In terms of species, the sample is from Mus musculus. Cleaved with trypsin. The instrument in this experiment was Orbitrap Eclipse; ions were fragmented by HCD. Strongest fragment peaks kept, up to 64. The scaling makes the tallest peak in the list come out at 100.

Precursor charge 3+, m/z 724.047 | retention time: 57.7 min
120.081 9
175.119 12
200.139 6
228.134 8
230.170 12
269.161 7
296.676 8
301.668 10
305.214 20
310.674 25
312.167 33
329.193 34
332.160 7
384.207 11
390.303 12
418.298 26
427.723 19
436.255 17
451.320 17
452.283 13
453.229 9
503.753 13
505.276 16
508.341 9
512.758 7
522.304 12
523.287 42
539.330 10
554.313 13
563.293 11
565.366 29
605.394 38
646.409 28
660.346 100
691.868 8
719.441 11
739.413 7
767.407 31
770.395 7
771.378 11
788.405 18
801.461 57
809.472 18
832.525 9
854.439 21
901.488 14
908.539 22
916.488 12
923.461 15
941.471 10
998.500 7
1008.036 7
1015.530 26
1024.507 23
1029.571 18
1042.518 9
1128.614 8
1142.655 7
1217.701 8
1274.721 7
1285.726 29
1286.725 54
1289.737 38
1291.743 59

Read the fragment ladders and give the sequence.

The precursor's neutral mass is 2169.119 Da, given m/z 724.047 and charge 3+.

Here is the y series, read from the C-terminus and starting from water plus a proton (19.018):
y1 175.119: +156.101 = R
y3 329.193: +154.074 = a gap, perhaps G + P
y5 563.293: +234.100 = a gap, perhaps A + Y, or F + S, or H + P
y6 660.346: +97.053 = P
y7 788.405: +128.059 = Q
y8 901.488: +113.083 = L/I
y9 1015.530: +114.042 = N
y10 1128.614: +113.084 = L/I
From: last y ion; to: whole peptide (MH+); difference: 1041.51 = a stretch that the mass alone does not identify

b series read N-terminus first; origin at a proton (1.007):
b1 436.255: +435.248 = M with the terminal +304.21
b2 523.287: +87.032 = S
b4 767.407: +244.120 = a gap, perhaps F + P, or L/I + M
b5 854.439: +87.032 = S
b6 941.471: +87.032 = S
b7 1042.518: +101.047 = T

That gives [TMTpro]-MS[244.120]SSTLNLQP[234.100][154.074]R; these steps do not settle the rest. L stands for leucine or isoleucine, which have the same mass.

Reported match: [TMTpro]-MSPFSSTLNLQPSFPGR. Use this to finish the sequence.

244.120: PF, 244.121 by calculation
234.100: SF, 234.100 by calculation
154.074: PG, 154.074 by calculation
Total: 2169.121 Da calculated, 2169.119 Da from the precursor.

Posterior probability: 0.99
Peak identities: 120.081 is immonium F, 175.119 is y1, 305.214 is whole tag, 312.167 is y3-NH3, 329.193 is y3, 332.160 is internal-SPF, 436.255 is b1, 505.276 is b2-H2O, 523.287 is b2, 563.293 is y5, 660.346 is y6, 739.413 is a4, 767.407 is b4, 770.395 is y7-H2O, 771.378 is y7-NH3, 788.405 is y7, 854.439 is b5, 901.488 is y8, 923.461 is b6-H2O, 941.471 is b6, 998.500 is y9-NH3, 1015.530 is y9, 1024.507 is b7-H2O, 1042.518 is b7, 1128.614 is y10
Probable second peptide in the scan: [TMTpro]-LLDYVPIGPR, charge 2, m/z 723.94; its peaks: 539.330 is y5, 646.409 is b3, 801.461 is y7, 809.472 is b4, 908.539 is b5, 916.488 is y8, 1029.571 is y9